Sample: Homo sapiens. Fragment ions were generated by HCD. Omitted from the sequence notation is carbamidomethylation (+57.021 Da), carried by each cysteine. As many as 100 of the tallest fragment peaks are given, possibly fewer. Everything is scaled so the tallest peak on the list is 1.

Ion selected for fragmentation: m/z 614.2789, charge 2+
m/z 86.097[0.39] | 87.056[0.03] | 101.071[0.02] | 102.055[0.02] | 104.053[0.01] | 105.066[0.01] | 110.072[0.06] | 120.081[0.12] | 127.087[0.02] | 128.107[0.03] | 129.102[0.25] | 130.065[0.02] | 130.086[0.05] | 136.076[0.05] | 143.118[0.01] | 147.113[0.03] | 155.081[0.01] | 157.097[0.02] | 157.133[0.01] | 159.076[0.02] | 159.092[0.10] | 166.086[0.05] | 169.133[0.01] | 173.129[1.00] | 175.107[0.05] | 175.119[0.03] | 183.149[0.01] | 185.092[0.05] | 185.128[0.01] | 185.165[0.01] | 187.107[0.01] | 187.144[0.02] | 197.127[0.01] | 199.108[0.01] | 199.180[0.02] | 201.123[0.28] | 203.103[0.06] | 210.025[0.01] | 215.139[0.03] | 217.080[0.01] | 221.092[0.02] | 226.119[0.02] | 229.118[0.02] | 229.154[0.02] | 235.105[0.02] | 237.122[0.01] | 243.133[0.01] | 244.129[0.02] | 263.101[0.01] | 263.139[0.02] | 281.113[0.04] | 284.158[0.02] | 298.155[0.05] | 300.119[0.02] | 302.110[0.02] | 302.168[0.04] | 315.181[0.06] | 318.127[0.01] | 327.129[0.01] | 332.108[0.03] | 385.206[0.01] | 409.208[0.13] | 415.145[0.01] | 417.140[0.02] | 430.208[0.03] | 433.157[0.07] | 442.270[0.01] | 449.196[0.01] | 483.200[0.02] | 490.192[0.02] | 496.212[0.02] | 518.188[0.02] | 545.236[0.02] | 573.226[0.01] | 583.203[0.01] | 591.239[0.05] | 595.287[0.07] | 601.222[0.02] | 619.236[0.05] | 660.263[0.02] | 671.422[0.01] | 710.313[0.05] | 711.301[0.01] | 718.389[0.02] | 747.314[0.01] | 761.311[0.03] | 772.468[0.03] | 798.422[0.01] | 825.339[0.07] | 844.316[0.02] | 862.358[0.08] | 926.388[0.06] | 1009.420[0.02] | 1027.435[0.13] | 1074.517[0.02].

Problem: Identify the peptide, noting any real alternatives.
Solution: SITTDDWKDF
Match confidence: 99%
Competing matches: none in contention

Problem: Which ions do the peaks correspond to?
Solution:
mz,ion
173.129,a2
86.097,L/I immonium
201.123,b2
409.208,y3
1027.435,y8
120.081,F immonium
159.092,W immonium
825.339,y6
595.287,y4
433.157,internal TTDD
315.181,internal WK
926.388,y7
203.103,internal TT
175.107,internal TT-CO
166.086,y1
185.092,internal TT-H2O
710.313,y5
281.113,y2
302.168,b3
332.108,internal TDD
430.208,internal DWK
215.139,internal IT
545.236,internal DDWK
284.158,b3-H2O
518.188,internal TDDW
417.140,internal DDW
1009.420,y8-H2O
300.119,internal TTD-H2O
187.144,internal IT-CO
244.129,internal KD
318.127,internal TTD
385.206,b4-H2O
217.080,internal TD
197.127,internal IT-H2O
263.101,y2-H2O

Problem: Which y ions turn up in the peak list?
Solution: y1, y2, y3, y4, y5, y6, y7 and y8.